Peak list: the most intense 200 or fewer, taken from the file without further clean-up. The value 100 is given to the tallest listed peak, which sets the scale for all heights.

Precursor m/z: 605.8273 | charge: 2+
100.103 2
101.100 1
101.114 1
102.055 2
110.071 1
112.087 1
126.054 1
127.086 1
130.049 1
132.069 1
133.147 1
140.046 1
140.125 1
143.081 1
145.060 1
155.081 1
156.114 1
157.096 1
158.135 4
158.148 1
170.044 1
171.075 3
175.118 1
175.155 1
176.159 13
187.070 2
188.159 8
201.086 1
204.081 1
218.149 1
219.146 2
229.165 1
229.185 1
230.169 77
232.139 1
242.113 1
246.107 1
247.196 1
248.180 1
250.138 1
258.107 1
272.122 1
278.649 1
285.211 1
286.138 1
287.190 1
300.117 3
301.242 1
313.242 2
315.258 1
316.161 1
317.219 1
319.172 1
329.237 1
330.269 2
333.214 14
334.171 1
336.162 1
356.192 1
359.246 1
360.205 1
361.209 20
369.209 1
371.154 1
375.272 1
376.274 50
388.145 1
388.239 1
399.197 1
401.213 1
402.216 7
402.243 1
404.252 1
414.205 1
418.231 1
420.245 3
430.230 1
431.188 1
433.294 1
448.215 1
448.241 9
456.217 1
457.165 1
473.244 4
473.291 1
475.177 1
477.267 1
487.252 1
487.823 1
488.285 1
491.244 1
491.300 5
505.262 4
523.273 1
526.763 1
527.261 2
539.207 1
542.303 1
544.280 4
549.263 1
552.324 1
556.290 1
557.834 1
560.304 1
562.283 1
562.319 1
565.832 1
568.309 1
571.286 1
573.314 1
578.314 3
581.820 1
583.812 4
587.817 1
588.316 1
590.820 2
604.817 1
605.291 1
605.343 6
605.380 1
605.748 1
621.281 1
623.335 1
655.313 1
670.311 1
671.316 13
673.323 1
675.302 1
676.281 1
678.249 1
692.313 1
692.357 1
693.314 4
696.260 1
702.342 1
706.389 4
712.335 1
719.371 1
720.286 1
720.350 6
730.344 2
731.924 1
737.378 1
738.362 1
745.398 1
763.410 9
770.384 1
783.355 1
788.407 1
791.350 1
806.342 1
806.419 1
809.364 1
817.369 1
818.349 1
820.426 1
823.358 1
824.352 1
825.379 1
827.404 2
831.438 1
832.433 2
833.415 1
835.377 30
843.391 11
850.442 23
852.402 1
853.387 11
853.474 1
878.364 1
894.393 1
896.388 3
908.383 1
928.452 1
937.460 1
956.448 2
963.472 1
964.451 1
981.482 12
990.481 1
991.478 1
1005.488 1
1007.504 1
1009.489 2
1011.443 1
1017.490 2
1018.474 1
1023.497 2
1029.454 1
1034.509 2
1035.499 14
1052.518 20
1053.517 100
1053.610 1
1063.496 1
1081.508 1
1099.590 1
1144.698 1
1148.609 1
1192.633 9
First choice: (tmt)-MSGTNDK(tmt)
Match probability: 90%
Close rivals: nothing close
Chemical formula: C44[13C]8H89N11[15N]2O17S; Precursor error: -2.4 ppm; Matched intensity: 42%; Bonds covered: 5 of 6; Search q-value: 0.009; Observed mass: 1209.640 Da
Annotation: 230.169 = cleaved tag | 246.107 = SGT internal | 333.214 = a1 | 359.246 = y1-NH3 | 361.209 = b1 | 376.274 = y1 | 388.145 = GTND internal | 420.245 = a2 | 430.230 = b2-H2O | 448.241 = b2 | 473.291 = y2-H2O | 477.267 = a3 | 487.252 = b3-H2O | 491.300 = y2 | 505.262 = b3 | 588.316 = y3-NH3 | 692.357 = a5 | 702.342 = b5-H2O | 706.389 = y4 | 720.350 = b5 | 745.398 = y5-H2O | 763.410 = y5 | 817.369 = b6-H2O | 818.349 = b6-NH3 | 832.433 = y6-H2O | 833.415 = y6-NH3 | 835.377 = b6 | 850.442 = y6

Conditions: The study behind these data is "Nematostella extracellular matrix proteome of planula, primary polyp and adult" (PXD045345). The material is from Nematostella vectensis. The sample was digested using trypsin. Analysis was carried out on Q Exactive.